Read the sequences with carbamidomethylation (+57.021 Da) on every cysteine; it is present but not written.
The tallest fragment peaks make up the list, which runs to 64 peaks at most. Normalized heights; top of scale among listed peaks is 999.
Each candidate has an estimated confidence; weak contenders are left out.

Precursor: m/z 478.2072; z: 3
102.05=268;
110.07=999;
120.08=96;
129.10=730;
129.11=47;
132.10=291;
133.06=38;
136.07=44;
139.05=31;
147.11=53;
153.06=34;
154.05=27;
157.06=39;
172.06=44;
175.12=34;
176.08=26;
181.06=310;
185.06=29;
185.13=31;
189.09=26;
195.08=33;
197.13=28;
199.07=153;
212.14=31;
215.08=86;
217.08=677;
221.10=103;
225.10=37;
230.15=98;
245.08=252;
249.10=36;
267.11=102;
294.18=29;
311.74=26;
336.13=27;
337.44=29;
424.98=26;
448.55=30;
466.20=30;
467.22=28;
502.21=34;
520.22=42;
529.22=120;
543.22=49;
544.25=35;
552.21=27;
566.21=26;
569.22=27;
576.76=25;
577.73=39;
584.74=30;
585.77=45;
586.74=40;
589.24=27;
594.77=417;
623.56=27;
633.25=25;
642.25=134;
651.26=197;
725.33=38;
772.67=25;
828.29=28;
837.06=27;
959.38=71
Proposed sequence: DETKDETEHSEL
Reliability: 99%
Formula: C57H89N15O28
Monoisotopic mass: 1431.6001 Da
Backbone bonds with an ion: 7 of 11
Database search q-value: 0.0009
Measured neutral mass: 1431.600 Da
Fragment matches:
* 110.07 = imm H
* 217.08 = a2
* 594.77 = y10++
* 132.10 = y1
* 102.05 = imm E
* 245.08 = b2
* 651.26 = b11++
* 642.25 = b11-H2O++
* 267.11 = int(EH)
* 230.15 = int(TK)
* 959.38 = y8
* 543.22 = b9++
* 585.77 = y10-H2O++
* 586.74 = b10++
* 577.73 = b10-H2O++
* 225.10 = int(HS)
* 249.10 = int(EH-H2O)
* 544.25 = y9++
* 212.14 = int(TK-H2O)
* 467.22 = y4-H2O
* 589.24 = b5

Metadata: The sample was taken from Brugia malayi. Protein digestion was performed with trypsin. The mass spectrometer used was Q Exactive, with HCD as the fragmentation method.